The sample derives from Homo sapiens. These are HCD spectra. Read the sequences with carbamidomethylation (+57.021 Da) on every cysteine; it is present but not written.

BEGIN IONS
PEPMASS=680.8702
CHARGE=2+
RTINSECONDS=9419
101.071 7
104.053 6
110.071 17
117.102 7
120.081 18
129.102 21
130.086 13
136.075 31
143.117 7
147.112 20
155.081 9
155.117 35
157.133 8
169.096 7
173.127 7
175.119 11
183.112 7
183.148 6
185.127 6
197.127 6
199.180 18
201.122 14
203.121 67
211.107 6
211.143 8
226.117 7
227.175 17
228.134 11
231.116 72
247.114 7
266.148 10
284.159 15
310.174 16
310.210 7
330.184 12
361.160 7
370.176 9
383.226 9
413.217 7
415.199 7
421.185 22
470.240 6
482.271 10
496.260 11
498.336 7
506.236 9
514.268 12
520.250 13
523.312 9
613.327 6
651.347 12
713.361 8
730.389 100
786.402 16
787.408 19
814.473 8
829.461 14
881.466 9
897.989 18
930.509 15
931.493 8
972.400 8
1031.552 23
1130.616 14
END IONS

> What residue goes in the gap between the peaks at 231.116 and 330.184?
The residue matching the gap of 99.068 is valine (V), residue mass 99.068.

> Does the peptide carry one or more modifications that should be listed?
No.

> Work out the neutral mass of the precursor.
1359.726 Da, found by subtracting 1.00728 from the m/z and multiplying the difference by 2.

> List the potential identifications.
#1 VMVTTVPLVCNK - almost certain, 99%

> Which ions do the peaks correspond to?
{"immonium M": 104.053, "y1-H2O": 129.102, "y1-NH3": 130.086, "y1": 147.112, "internal VT-CO": 173.127, "internal VT-H2O": 183.112, "internal PL-CO": 183.148, "internal VP": 197.127, "internal VT": 201.122, "a2": 203.121, "internal PL": 211.143, "b2": 231.116, "internal VPL": 310.210, "b3": 330.184, "b4-H2O": 413.217, "y3": 421.185, "internal PLVC": 470.240, "b5-H2O": 514.268, "y4": 520.250, "y6-NH3": 713.361, "y6": 730.389, "y7": 829.461, "y8": 930.509, "y9": 1031.552, "y10": 1130.616}

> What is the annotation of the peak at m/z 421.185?
m/z 421.185 = y3; the last 3 residues (CNK), charge 1+.

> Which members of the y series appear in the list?
y1, y3, y4, y6, y7, y8, y9 and y10.